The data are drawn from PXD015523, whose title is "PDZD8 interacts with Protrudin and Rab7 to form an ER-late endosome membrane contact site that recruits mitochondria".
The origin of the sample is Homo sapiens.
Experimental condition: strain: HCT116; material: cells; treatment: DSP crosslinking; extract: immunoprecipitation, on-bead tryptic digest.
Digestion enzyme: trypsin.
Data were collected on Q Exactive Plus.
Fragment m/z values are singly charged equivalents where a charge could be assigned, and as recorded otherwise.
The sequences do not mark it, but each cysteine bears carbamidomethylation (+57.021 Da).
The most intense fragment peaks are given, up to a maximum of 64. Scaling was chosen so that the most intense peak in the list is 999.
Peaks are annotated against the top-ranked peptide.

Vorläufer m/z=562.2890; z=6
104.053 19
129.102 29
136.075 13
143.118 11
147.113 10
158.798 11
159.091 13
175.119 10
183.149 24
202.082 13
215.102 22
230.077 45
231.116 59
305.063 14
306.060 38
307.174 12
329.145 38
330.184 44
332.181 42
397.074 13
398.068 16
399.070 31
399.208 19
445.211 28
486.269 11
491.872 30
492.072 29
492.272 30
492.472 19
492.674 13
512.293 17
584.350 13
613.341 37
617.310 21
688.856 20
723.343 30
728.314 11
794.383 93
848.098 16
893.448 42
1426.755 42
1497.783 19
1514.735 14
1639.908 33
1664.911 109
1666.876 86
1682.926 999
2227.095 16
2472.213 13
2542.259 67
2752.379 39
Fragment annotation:
- imm. M, 104.053
- y1, 175.119
- y5^2, 307.174
- b3, 330.184
- y3, 399.208
- b5, 486.269
- y4, 512.293
- y5, 613.341
- b6, 617.310
- y24^3, 848.098
- y21, 2227.095
- y24, 2542.259
- y26, 2752.379
Plausible peptides: {"SKNVGMPIAMLLHTDGAHERPGGDATVTISHR": "90%"}
PTMs: none; Monoisotopic mass: 3367.6878 Da; Mass error: +0.8 ppm; Bond coverage: 9 of 31; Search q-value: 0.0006; Protein: Bifunctional methylenetetrahydrofolate dehydrogenase/cyclohydrolase, mitochondrial (MTHFD2, P13995); Residues: 202-233; Order taken from the database: S1-N3, V4-G5, P7-I8, A9-L11, L12-V27, S30-H31